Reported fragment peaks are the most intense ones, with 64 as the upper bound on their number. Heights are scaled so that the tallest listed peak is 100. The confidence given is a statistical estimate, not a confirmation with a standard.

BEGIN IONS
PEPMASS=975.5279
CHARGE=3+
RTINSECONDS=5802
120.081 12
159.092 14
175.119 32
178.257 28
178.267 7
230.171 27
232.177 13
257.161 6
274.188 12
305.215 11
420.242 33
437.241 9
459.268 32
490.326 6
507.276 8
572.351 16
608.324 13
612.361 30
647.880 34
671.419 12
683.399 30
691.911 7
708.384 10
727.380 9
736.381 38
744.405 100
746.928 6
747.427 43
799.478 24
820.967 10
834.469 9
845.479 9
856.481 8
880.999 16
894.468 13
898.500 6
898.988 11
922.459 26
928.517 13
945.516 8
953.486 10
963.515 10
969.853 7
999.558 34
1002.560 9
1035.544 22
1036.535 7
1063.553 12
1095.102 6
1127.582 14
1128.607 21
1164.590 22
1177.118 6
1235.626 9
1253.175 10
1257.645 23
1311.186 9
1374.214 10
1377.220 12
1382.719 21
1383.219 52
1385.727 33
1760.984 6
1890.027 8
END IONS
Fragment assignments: y1 +R at 175.119; y2 +V at 274.188; y4 +GQ at 459.268; y5 +I at 572.351; y6 +V at 671.419; y7 +Q at 799.478; y8 +E at 928.517; y9 +A at 999.558; y10 +E at 1128.607; y11 +E at 1257.645; y12++ +K[+304.2071] at 845.479; y13 +A at 1760.984; y13++ at 880.999; y14 +E at 1890.027; y14++ at 945.516; y16++ +WL at 1095.102; y19++ +STQ at 1253.175; b1 +[+304.2071]-D at 420.242; b2 +S at 507.276; b3 +T at 608.324; b4 +Q at 736.381; b5 +W at 922.459; b6 +L at 1035.544; b7 +E at 1164.590; b8 +A at 1235.626; b9++ +K[+304.2071] at 834.469; b10++ +E at 898.988; b11++ +E at 963.515; b13++ +AE at 1063.553; b14++ +Q at 1127.582; b15++ +V at 1177.118; y2-NH3 at 257.161; a4 at 708.384; a5 at 894.468; p-NH3+++ at 969.853; Imm-W at 159.092; intact tag at 305.215
Best candidate: [+304.2071]-DSTQWLEAK[+304.2071]EEAEQVIGQVR
Match probability: 99%
Mods: a TMTpro tag on the N-terminus and a TMTpro tag on K9 | Elemental formula: C115[13C]14H208N30[15N]4O42 | Monoisotopic mass: 2923.5536 Da | Matched intensity: 51% | Source protein: Dystrophin (Dmd, P11531) | Protein positions: 2574-2593 | Neutral mass: 2923.562 Da | Order not shown by the fragments: G17-Q18

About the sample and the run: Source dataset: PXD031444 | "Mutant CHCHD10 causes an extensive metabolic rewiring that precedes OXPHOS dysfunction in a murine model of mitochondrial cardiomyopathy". Source organism: Mus musculus. Experimental condition: material: heart. Protein cleavage by trypsin. Recorded with HCD fragmentation (instrument: Orbitrap Fusion Lumos).